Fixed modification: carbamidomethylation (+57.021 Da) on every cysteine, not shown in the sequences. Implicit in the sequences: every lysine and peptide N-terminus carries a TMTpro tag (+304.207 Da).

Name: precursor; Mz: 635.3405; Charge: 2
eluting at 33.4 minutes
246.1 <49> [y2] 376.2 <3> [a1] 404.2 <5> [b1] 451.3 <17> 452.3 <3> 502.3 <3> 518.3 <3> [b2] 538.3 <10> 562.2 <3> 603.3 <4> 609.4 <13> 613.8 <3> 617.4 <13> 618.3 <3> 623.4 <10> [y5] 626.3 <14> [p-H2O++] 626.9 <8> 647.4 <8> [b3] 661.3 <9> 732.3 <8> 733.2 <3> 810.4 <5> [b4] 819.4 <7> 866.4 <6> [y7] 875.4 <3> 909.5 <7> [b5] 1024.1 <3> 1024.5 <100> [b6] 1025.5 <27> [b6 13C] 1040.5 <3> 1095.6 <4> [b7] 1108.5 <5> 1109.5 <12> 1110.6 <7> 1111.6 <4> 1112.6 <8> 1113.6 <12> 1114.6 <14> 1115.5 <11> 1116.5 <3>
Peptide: VNEYVDAR [99%]
Explained intensity: 56%
Source protein: E3 ubiquitin-protein ligase UHRF1 (UHRF1, Q96T88)
Protein positions: 137-144

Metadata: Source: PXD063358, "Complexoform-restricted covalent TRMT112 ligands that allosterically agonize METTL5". Species of origin: Homo sapiens. Experimental condition: strain: Ramos; material: cells; extract: streptavidin enrichment of probe-labelled proteins (protein-directed ABPP); method: TMT multiplex, MS3, Orbitrap; multiplexed conditions: DMSO or competitors FWG-1A, FWG-1B, FWG-2A, FWG-2B (50 µM, 3 h) followed by alkyne probes FWG-3A, FWG-3B, FWG-4A, FWG-4B (10 µM, 1 h); fraction: 04. The proteins underwent trypsin digestion. Precursors were fragmented using CID. The fragment scans are low resolution (about ±0.5 m/z).